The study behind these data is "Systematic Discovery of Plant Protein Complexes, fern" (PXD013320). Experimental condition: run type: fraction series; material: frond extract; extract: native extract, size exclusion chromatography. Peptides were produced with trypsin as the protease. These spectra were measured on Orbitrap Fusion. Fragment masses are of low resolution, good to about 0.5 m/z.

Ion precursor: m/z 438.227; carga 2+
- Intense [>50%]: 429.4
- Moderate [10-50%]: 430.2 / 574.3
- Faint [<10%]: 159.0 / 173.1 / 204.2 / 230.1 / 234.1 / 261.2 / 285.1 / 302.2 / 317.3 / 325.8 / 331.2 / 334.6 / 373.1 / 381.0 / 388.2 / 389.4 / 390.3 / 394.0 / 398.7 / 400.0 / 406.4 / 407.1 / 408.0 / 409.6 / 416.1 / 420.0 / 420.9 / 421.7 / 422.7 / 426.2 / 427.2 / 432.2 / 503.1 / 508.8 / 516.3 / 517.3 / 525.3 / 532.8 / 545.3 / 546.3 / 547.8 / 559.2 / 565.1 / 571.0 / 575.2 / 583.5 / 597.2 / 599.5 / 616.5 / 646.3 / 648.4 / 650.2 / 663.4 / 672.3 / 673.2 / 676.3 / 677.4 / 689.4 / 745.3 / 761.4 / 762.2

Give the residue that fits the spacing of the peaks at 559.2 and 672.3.
It works out to 113.1, which fits leucine or isoleucine (L/I) (residue mass 113.1).

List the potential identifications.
{"GGDTLDLGK": 0.99}

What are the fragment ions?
{"b4": 331.2, "b5-H2O": 426.2, "b5-H2O M+1": 427.2, "parent-H2O^2": 429.4, "y4": 432.2, "y5": 545.3, "y5 M+1": 546.3, "b6": 559.2, "b7": 672.3, "b7 M+1": 673.2, "y7": 761.4, "y7 M+1": 762.2}